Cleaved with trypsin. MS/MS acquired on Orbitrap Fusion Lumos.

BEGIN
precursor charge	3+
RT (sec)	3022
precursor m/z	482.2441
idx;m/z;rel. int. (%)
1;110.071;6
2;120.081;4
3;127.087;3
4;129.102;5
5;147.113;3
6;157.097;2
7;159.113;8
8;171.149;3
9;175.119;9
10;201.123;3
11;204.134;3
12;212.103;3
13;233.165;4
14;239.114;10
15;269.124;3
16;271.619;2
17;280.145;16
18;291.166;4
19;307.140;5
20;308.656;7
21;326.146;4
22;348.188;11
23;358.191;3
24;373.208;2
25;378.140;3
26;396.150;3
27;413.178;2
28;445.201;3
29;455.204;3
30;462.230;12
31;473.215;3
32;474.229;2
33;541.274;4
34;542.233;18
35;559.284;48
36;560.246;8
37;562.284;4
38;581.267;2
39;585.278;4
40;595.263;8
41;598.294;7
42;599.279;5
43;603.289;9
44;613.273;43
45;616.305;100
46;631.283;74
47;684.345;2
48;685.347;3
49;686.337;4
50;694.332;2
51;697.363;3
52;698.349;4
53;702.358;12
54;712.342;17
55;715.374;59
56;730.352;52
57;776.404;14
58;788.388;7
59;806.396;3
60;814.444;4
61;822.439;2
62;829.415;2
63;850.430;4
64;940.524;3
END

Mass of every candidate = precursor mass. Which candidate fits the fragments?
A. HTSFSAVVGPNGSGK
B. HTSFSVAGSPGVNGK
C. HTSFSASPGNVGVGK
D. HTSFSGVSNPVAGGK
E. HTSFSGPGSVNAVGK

Option A: HTSFSAVVGPNGSGK.

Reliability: 99%
Ions assigned: 147.11 is y1; 204.13 is y2; 291.17 is y3; 348.19 is y4; 462.23 is y5; 559.28 is y6; 280.15 is y6^2; 616.31 is y7; 308.66 is y7^2; 715.37 is y8; 358.19 is y8^2; 814.44 is y9; 239.11 is b2; 326.15 is b3; 473.22 is b4; 560.25 is b5; 631.28 is b6; 730.35 is b7; 829.42 is b8; 129.10 is y1-H2O; 445.20 is y5-NH3; 541.27 is y6-H2O; 598.29 is y7-H2O; 599.28 is y7-NH3; 697.36 is y8-H2O; 698.35 is y8-NH3; 455.20 is b4-H2O; 542.23 is b5-H2O; 271.62 is b5-H2O^2; 613.27 is b6-H2O; 307.14 is b6-H2O^2; 712.34 is b7-H2O; 603.29 is a6; 702.36 is a7; 157.10 is internal VG; 212.10 is internal PN; 269.12 is internal GPN; 413.18 is internal PNGSG; 110.07 is Imm-H; 120.08 is Imm-F